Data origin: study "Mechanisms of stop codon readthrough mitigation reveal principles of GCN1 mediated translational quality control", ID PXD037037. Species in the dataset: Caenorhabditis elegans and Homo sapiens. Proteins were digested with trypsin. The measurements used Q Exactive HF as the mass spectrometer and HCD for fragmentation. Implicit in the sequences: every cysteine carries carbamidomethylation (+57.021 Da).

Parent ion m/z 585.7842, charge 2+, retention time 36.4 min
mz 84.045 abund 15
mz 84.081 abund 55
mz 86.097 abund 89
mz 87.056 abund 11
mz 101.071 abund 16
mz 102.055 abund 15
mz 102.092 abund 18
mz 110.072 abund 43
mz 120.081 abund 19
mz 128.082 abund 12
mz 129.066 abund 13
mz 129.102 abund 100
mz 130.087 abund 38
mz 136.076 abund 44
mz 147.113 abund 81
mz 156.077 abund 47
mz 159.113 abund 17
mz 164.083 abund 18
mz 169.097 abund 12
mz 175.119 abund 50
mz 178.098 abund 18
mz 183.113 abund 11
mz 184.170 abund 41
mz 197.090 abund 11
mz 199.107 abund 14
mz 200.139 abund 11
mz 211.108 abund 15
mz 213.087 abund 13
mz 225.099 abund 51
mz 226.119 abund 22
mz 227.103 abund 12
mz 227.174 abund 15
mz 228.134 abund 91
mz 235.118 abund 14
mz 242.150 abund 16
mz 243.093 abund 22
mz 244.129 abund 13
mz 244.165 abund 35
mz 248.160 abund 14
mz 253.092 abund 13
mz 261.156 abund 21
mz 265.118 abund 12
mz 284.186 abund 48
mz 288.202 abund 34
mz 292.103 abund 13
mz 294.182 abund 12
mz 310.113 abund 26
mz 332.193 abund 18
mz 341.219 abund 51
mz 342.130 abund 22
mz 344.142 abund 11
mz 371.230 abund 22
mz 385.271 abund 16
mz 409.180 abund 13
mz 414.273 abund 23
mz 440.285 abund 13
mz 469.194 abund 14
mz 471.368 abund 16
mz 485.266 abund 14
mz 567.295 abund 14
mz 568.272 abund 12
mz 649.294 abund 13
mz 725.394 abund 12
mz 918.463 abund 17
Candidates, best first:
#1 N[Deamidated]HGVIMADANK (very strong)
Chemical formula: C48H79N15O17S
Calculated monoisotopic mass: 1169.5499 Da
Precursor error: +3.4 ppm
Share of listed intensity explained: 38%
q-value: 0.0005
Taxon: Caenorhabditis elegans
Order taken from the database: N1-H2, M6-D8
Annotated peaks:
mz 84.045 abund 15 (?)
mz 84.081 abund 55 (K-NH3 immonium)
mz 86.097 abund 89 (L/I immonium)
mz 87.056 abund 11 (N immonium)
mz 101.071 abund 16 (?)
mz 102.055 abund 15 (?)
mz 102.092 abund 18 (?)
mz 110.072 abund 43 (H immonium)
mz 120.081 abund 19 (?)
mz 128.082 abund 12 (?)
mz 129.066 abund 13 (?)
mz 129.102 abund 100 (y1-H2O)
mz 130.087 abund 38 (y1-NH3)
mz 136.076 abund 44 (?)
mz 147.113 abund 81 (y1)
mz 156.077 abund 47 (?)
mz 159.113 abund 17 (?)
mz 164.083 abund 18 (?)
mz 169.097 abund 12 (?)
mz 175.119 abund 50 (?)
mz 178.098 abund 18 (?)
mz 183.113 abund 11 (?)
mz 184.170 abund 41 (?)
mz 197.090 abund 11 (?)
mz 199.107 abund 14 (?)
mz 200.139 abund 11 (?)
mz 211.108 abund 15 (?)
mz 213.087 abund 13 (?)
mz 225.099 abund 51 (a2)
mz 226.119 abund 22 (?)
mz 227.103 abund 12 (?)
mz 227.174 abund 15 (?)
mz 228.134 abund 91 (?)
mz 235.118 abund 14 (?)
mz 242.150 abund 16 (?)
mz 243.093 abund 22 (?)
mz 244.129 abund 13 (y2-NH3)
mz 244.165 abund 35 (?)
mz 248.160 abund 14 (?)
mz 253.092 abund 13 (b2)
mz 261.156 abund 21 (y2)
mz 265.118 abund 12 (?)
mz 284.186 abund 48 (?)
mz 288.202 abund 34 (?)
mz 292.103 abund 13 (b3-H2O)
mz 294.182 abund 12 (?)
mz 310.113 abund 26 (b3)
mz 332.193 abund 18 (y3)
mz 341.219 abund 51 (?)
mz 342.130 abund 22 (?)
mz 344.142 abund 11 (?)
mz 371.230 abund 22 (?)
mz 385.271 abund 16 (?)
mz 409.180 abund 13 (b4)
mz 414.273 abund 23 (?)
mz 440.285 abund 13 (?)
mz 469.194 abund 14 (?)
mz 471.368 abund 16 (?)
mz 485.266 abund 14 (?)
mz 567.295 abund 14 (?)
mz 568.272 abund 12 (?)
mz 649.294 abund 13 (y6)
mz 725.394 abund 12 (?)
mz 918.463 abund 17 (y9)